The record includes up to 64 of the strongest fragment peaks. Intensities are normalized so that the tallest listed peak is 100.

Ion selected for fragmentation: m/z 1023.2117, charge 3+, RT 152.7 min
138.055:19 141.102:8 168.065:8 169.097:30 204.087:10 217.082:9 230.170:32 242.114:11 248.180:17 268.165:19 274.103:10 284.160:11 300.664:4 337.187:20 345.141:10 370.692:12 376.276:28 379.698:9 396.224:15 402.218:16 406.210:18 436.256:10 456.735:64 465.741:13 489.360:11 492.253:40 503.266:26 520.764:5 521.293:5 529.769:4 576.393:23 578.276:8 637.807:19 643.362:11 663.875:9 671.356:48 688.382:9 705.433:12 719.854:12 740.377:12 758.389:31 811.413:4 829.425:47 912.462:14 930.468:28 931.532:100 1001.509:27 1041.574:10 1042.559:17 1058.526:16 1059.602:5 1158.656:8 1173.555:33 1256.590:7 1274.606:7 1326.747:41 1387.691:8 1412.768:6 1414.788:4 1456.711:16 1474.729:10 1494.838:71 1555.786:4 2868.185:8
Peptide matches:
- (+229.16)-GDTPASATAGDTLSVPAPAVQPEESLK(+229.16): secure, 99%
Mods: a TMT 6/10/11-plex tag on the N-terminus and a TMT 6/10/11-plex tag on K27
Elemental formula: C127[13C]8H221N31[15N]2O47
Calculated mass: 3066.6127 Da
Precursor error: +0.2 ppm
Share of listed intensity explained: 74%
Source protein: Isoform 2 of MICOS complex subunit MIC60 (IMMT, Q16891-2)
Position in protein: 133-159
Peak annotations:
m/z 931.53: y6
m/z 1494.84: y12
m/z 671.36: b5
m/z 829.43: b7
m/z 1326.75: y10
m/z 1173.56: b11
m/z 230.17: whole tag
m/z 758.39: b6
m/z 169.10: internal PA
m/z 930.47: b8
m/z 376.28: y1
m/z 1001.51: b9
m/z 503.27: b3
m/z 576.39: y3
m/z 337.19: internal PAPA
m/z 268.17: internal VPA
m/z 1042.56: y7-NH3
m/z 1058.53: b10
m/z 1456.71: b14-H2O
m/z 402.22: b2
m/z 396.22: internal PAVQ
m/z 912.46: b8-H2O
m/z 740.38: b6-H2O
m/z 705.43: y4
m/z 284.16: internal SVP
m/z 489.36: y2
m/z 643.36: a5
m/z 1041.57: y7-H2O
m/z 274.10: internal GDT
m/z 345.14: internal TAGD
m/z 436.26: internal PAPAV
m/z 1474.73: b14
m/z 217.08: internal DT
m/z 663.88: y10++
m/z 1387.69: b13
m/z 141.10: internal PA-CO
m/z 1158.66: y8
m/z 1256.59: b12-H2O
m/z 1274.61: b12
m/z 521.29: y7-H2O++
m/z 1555.79: b15-H2O
m/z 811.41: b7-H2O

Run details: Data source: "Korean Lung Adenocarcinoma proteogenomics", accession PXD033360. Organism of origin: Homo sapiens. The sample: material: lung tissue; clinical group: never-smoker lung adenocarcinoma without EGFR or ALK alteration; extract: tryptic peptides, high-pH reversed-phase fraction, global proteome; fraction: 20. Protein cleavage by trypsin. Acquisition details: instrument Q Exactive, fragmentation HCD.